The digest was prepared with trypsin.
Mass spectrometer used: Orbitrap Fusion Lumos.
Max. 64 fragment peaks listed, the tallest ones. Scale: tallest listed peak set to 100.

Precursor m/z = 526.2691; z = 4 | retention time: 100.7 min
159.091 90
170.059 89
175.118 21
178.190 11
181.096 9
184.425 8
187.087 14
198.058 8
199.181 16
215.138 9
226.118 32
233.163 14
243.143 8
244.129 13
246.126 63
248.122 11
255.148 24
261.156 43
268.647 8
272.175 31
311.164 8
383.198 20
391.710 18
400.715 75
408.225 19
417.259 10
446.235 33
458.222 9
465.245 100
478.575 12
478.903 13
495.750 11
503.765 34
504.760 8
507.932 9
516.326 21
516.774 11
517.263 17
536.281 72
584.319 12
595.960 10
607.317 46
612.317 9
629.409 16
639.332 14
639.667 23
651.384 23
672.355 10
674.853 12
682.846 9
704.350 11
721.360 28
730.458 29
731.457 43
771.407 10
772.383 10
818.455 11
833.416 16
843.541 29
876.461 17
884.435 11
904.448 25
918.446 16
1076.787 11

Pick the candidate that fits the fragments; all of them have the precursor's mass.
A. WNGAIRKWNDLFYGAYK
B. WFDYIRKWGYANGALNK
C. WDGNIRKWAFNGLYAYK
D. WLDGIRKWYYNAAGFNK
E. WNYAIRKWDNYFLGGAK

Chosen: D (WLDGIRKWYYNAAGFNK).

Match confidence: 0.99
Identified fragments: {"465.245": "y4", "159.091": "imm W", "536.281": "y5", "607.317": "y6", "261.156": "y2", "272.175": "a2", "721.360": "y7", "639.667": "y16+++ isotope", "408.225": "y3", "639.332": "y16+++", "244.129": "y2-NH3", "884.435": "y8", "682.846": "b10-NH3++", "268.647": "y5++", "243.143": "y2-H2O"}